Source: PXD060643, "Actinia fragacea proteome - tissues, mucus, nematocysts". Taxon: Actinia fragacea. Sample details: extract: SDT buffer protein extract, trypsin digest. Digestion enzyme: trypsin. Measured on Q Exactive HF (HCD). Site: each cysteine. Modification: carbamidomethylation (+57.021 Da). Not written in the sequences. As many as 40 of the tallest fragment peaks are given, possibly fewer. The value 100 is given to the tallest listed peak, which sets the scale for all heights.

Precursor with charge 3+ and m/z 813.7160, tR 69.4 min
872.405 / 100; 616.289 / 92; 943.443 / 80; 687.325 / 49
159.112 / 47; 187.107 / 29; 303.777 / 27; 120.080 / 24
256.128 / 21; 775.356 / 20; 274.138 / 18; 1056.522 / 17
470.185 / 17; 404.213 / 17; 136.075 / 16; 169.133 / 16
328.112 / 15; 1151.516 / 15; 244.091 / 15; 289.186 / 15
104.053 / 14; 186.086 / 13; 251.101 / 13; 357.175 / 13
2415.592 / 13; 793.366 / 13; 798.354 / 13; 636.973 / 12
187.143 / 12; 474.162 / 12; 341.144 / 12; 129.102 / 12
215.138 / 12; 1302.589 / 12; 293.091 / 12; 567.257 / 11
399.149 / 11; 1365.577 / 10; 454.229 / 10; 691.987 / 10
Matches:
1. SVSYQDLVDSGMTLAGQAPDDAAK (90%)
Modified residues: none
Formula: C102H163N27O40S
Calculated mass: 2438.1271 Da
Precursor neutral mass: 2438.126 Da
Identified fragments:
872.405 / 100 (y9+); 616.289 / 92 (y6+); 943.443 / 80 (y10+); 687.325 / 49 (y7+)
159.112 / 47 (a2+); 187.107 / 29 (b2+); 303.777 / 27 (?); 120.080 / 24 (?)
256.128 / 21 (b3-H2O+); 775.356 / 20 (b7-H2O+); 274.138 / 18 (b3+); 1056.522 / 17 (y11+)
470.185 / 17 (internal PDDAA); 404.213 / 17 (y4+); 136.075 / 16 (Y immonium); 169.133 / 16 (?)
328.112 / 15 (internal PDD); 1151.516 / 15 (b11+); 244.091 / 15 (internal QD); 289.186 / 15 (y3+)
104.053 / 14 (M immonium); 186.086 / 13 (internal GQ); 251.101 / 13 (internal SY); 357.175 / 13 (internal QDL)
2415.592 / 13 (?); 793.366 / 13 (b7+); 798.354 / 13 (y8-NH3+); 636.973 / 12 (?)
187.143 / 12 (internal TL-CO); 474.162 / 12 (?); 341.144 / 12 (?); 129.102 / 12 (y1-H2O+)
215.138 / 12 (internal TL); 1302.589 / 12 (?); 293.091 / 12 (?); 567.257 / 11 (?)
399.149 / 11 (internal APDD); 1365.577 / 10 (b13-H2O+); 454.229 / 10 (?); 691.987 / 10 (?)